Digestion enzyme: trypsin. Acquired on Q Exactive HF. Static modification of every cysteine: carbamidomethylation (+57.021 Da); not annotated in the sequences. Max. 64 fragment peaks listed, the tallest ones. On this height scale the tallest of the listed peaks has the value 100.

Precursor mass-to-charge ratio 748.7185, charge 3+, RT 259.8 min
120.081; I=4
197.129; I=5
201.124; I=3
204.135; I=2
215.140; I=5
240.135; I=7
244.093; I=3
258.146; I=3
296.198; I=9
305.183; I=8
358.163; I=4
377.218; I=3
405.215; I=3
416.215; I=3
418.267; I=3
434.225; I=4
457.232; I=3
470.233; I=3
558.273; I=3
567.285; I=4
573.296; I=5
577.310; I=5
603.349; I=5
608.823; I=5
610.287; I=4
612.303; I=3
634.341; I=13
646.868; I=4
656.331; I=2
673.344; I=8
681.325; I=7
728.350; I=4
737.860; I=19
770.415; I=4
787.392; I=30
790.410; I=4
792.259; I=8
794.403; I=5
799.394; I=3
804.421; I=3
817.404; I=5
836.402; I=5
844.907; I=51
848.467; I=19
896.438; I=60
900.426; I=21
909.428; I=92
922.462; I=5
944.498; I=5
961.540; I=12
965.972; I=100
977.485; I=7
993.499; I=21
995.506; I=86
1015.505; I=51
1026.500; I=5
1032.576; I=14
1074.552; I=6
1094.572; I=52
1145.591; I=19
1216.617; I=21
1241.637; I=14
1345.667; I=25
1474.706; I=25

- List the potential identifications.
    LTVLEDVEEAAERGEGQLTGK (secure)

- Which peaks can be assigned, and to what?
  b2-H2O 197.129
y4-NH3++ 201.124
y2 204.135
b2 215.140
GEG internal 244.093
b3-H2O 296.198
y3 305.183
LED internal 358.163
y4 418.267
VLED internal 457.232
y11++ 573.296
y6 603.349
y12++ 608.823
y13++ 673.344
y14++ 737.860
y15++ 787.392
y16-NH3++ 836.402
y16++ 844.907
y17-H2O++ 900.426
y17++ 909.428
y18++ 965.972
y19++ 1015.505
y10 1074.552
y11 1145.591
y12 1216.617
y13 1345.667
y14 1474.706